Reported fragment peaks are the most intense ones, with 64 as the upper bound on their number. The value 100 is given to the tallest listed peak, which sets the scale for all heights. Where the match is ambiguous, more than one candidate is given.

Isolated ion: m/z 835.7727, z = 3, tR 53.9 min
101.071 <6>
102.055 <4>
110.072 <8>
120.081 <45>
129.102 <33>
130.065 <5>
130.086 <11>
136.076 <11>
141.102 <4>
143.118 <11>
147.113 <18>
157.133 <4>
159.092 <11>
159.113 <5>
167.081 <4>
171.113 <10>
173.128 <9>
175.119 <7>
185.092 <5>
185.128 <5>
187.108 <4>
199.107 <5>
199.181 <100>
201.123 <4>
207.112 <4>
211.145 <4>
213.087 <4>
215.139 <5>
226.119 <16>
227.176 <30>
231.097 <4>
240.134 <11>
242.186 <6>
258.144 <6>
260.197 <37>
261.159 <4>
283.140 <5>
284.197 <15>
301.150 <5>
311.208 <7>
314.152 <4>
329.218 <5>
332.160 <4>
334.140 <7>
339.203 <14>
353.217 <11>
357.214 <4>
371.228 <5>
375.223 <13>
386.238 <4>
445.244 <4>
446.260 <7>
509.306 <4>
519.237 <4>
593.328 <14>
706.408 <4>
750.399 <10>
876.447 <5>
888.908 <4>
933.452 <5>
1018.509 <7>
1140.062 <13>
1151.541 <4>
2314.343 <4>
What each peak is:
m/z 147.113: y1
m/z 260.197: y2
m/z 375.223: y3
m/z 446.260: y4
m/z 593.328: y5
m/z 706.408: y6
m/z 933.452: y15++
m/z 1018.509: y17++
m/z 1140.062: y20++
m/z 227.176: b2
m/z 284.197: b3
m/z 371.228: b4
m/z 129.102: y1-H2O
m/z 130.086: y1-NH3
m/z 242.186: y2-H2O
m/z 357.214: y3-H2O
m/z 353.217: b4-H2O
m/z 509.306: b6-H2O
m/z 199.181: a2
m/z 143.118: internal LG-CO
m/z 159.113: internal SV-CO
m/z 171.113: internal LG
m/z 187.108: internal SV
m/z 240.134: internal LGS-H2O
m/z 258.144: internal LGS
m/z 261.159: internal LF
m/z 301.150: internal GSVG
m/z 334.140: internal FAD
m/z 102.055: immonium E
m/z 120.081: immonium F
Proposed peptide: ILGSVGIDC[+57.0215]EEDRLNKLFADLK (prob. 99%)
Modifications: carbamidomethylation on C9; Formula: C109H181N29O36S; Calculated mass: 2504.2945 Da; Mass error: +0.7 ppm; Intensity explained: 69%; Bonds covered: 11 of 21; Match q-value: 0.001

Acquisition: The origin of the sample is Macrostomum lignano. Experimental condition: strain: DV1. The protein sample was treated with trypsin for digestion. Fragmentation by HCD; spectra measured on Q Exactive.